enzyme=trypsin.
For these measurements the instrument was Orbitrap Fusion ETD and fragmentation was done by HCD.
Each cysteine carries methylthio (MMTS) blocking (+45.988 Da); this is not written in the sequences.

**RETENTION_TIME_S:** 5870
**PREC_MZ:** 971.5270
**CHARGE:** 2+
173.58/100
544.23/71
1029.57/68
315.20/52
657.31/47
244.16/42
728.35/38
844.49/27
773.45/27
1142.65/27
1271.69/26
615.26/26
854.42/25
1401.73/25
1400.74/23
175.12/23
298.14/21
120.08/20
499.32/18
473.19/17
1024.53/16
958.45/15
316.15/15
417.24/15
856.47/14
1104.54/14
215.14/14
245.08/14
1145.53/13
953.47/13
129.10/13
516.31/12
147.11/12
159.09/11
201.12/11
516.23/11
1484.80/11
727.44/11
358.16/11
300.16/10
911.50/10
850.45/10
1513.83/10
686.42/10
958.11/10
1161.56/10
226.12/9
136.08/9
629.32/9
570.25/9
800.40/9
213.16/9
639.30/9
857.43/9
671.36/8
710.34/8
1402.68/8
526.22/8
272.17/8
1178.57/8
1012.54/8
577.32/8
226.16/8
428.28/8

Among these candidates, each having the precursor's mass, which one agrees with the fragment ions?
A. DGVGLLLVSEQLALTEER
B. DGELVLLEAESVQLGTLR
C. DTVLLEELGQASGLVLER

Option: C; peptide: DTVLLEELGQASGLVLER.

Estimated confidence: 0.99
Assigned peaks: [(1029.57, "y10"), (844.49, "y8"), (773.45, "y7"), (1142.65, "y11"), (1271.69, "y12"), (1401.73, "y13 M+1"), (1400.74, "y13"), (175.12, "y1"), (298.14, "b3-H2O"), (316.15, "b3"), (417.24, "y3"), (516.31, "y4"), (300.16, "int. ELG"), (1513.83, "y14"), (686.42, "y6"), (800.40, "b7"), (671.36, "b6"), (1012.54, "y10-NH3")]